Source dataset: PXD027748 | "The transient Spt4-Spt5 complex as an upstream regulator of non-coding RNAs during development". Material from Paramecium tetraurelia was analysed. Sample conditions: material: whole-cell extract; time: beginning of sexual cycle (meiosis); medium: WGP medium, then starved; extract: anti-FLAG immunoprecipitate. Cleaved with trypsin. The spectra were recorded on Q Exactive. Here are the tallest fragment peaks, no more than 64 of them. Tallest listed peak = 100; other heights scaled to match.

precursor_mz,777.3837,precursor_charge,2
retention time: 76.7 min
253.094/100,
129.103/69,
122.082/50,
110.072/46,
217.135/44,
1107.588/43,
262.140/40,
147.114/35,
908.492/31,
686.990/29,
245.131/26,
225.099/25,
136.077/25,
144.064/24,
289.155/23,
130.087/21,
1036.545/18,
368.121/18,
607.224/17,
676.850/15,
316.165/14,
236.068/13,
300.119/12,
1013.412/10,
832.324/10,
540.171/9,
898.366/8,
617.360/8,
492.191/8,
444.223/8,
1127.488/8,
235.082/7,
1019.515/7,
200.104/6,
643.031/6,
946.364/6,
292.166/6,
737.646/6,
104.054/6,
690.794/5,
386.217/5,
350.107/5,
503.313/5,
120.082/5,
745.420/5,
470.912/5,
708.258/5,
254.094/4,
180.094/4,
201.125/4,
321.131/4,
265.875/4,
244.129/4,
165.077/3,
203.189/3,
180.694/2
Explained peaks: [(147.11, "y1"), (503.31, "y5"), (617.36, "y6"), (745.42, "y7"), (908.49, "y8"), (1036.55, "y9"), (1107.59, "y10"), (300.12, "b3"), (129.10, "y1-H2O"), (130.09, "y1-NH3"), (201.13, "y2-NH3"), (1019.52, "y9-NH3"), (316.17, "internal-PFA"), (444.22, "internal-PFAQ"), (120.08, "imm(F)"), (136.08, "imm(Y)")]
Proposed peptide: SDPFAQYQNTIAAK, very strong
PTMs: none | Molecular formula: C69H104N18O23 | Precursor mass error: +0.4 ppm | Intensity explained: 33% | Cleavages seen: 8 of 13 | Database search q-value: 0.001 | Organism: Paramecium tetraurelia | Neutral mass: 1552.753 Da | Order taken from the database: S1-P3, T10-A13